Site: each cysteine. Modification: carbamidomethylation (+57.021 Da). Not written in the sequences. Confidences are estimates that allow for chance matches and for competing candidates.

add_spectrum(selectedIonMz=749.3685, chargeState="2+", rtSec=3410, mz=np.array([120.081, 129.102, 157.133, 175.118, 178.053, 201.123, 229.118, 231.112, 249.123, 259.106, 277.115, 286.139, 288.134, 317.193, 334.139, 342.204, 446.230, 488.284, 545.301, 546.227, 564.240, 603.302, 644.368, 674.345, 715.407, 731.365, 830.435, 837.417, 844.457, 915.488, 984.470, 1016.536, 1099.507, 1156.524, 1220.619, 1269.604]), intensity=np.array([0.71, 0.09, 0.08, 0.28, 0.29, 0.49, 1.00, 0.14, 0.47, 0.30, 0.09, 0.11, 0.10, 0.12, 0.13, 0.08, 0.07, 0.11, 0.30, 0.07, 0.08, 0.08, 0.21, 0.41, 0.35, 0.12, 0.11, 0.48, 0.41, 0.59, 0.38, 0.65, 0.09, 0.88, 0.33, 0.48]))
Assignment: VEIGDFYADLAER
Assignment confidence: firm
Formula: C67H100N16O23
Calculated monoisotopic mass: 1496.7147 Da
Matched intensity: 52%
Bonds covered: 9 of 12
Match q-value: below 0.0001
Protein: 6-deoxyerythronolide-B synthase (RAM_03165, A0A9R0NR65)
Protein positions: 1047-1059
Annotated peaks:
175.118  y1+
488.284  y4+
603.302  y5+
674.345  y6+
837.417  y7+
984.470  y8+
1099.507  y9+
1156.524  y10+
1269.604  y11+
229.118  b2+
342.204  b3+
201.123  a2+
286.139  int IGD
120.081  imm(F)
Another precursor seems to contribute: EFGFTAEAVVEAAR (2+), giving b2+ 277.115, y3+ 317.193, b3+ 334.139, y5+ 545.301, y6+ 644.368, y7+ 715.407, y9+ 915.488, y10+ 1016.536, y12+ 1220.619

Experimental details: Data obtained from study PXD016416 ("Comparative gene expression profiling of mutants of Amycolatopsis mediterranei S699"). Material from Amycolatopsis mediterranei S699 was analysed. The sample: material: cells. Proteolysis: trypsin. Note that the instrument was Q Exactive.